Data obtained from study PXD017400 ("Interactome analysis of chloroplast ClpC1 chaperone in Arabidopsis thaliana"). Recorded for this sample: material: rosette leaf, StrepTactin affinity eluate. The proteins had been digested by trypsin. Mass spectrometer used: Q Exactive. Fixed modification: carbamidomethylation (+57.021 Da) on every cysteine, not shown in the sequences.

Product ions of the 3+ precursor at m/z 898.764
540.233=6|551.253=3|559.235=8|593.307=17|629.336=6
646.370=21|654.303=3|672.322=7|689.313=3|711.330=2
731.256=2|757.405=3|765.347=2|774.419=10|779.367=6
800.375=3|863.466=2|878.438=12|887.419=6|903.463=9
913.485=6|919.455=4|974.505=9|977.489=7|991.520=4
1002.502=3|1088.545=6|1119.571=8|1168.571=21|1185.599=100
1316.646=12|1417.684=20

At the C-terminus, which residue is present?
Asparagine, symbol N.

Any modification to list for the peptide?
No modifications to list.

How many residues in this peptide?
25 residues in total.

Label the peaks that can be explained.
b6: 559.235
y10(2+): 593.307
y5-NH3: 629.336
y5: 646.370
b7-H2O: 654.303
b7: 672.322
y6-NH3: 757.405
y6: 774.419
b8: 800.375
b9: 887.419
y7: 903.463
y8: 974.505
y9: 1088.545
y21(2+): 1168.571
y10: 1185.599
y11: 1316.646
y12: 1417.684

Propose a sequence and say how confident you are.
SAAEEALQSFSGVTMPNAEQPFRLN
Assignment confidence: 0.99
Other possibilities: n/a

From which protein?
Polyadenylate-binding protein RBP47A (RBP47A, F4I3B3), residues 171 to 195; it is shared, with other genes numbering 3.

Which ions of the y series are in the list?
y5, y6, y7, y8, y9, y10, y11, y12 and y21.